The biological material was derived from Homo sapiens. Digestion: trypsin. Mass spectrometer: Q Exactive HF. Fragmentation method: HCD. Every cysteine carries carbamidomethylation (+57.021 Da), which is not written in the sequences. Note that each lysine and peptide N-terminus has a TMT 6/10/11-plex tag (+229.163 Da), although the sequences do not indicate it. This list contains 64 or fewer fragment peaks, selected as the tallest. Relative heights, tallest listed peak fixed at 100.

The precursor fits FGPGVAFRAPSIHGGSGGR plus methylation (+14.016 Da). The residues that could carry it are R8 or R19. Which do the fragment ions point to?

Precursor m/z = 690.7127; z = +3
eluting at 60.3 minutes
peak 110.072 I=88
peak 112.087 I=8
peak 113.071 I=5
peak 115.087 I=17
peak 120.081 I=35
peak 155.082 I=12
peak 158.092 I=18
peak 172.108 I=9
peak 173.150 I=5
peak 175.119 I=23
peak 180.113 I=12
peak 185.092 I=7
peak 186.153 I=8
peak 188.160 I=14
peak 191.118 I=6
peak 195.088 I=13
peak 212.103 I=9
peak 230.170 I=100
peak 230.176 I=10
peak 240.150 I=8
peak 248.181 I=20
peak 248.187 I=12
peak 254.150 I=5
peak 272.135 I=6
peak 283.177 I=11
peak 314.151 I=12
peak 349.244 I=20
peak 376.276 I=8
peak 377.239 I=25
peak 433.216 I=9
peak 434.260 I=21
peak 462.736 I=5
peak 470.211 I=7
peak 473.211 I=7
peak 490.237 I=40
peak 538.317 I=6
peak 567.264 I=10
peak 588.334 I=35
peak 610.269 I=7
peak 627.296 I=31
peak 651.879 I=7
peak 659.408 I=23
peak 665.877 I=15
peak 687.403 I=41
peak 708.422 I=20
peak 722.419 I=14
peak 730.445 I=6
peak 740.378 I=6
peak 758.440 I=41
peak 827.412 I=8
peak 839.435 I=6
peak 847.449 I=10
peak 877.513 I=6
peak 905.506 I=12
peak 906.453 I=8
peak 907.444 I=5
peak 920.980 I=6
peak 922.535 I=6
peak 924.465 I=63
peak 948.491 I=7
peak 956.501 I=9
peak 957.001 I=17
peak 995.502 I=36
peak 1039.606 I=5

The modification is located at R8, i.e. FGPGVAFR[Methyl]APSIHGGSGGR. The observation of y6 at 490.237, y10 at 924.465 and y11 at 995.502 is consistent with R8 and inconsistent with R19.

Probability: 90%
Interpreted peaks:
* 110.072 = Imm-H
* 112.087 = Imm-R-NH3
* 120.081 = Imm-F
* 155.082 = int. GP
* 158.092 = y1-NH3
* 175.119 = y1
* 185.092 = int. PS
* 195.088 = int. HG
* 212.103 = int. GPG
* 230.170 = whole tag
* 254.150 = int. PGV
* 272.135 = y3-NH3
* 314.151 = y7^2
* 349.244 = a1
* 377.239 = b1
* 433.216 = y5
* 434.260 = b2
* 462.736 = y10^2
* 473.211 = y6-NH3
* 490.237 = y6
* 538.317 = b8^2
* 588.334 = b4
* 610.269 = y7-NH3
* 627.296 = y7
* 659.408 = a5
* 665.877 = b11^2
* 687.403 = b5
* 722.419 = b12^2
* 730.445 = a6
* 740.378 = y8
* 758.440 = b6
* 827.412 = y9
* 847.449 = y18^2
* 877.513 = a7
* 905.506 = b7
* 906.453 = y10-H2O
* 907.444 = y10-NH3
* 924.465 = y10
* 995.502 = y11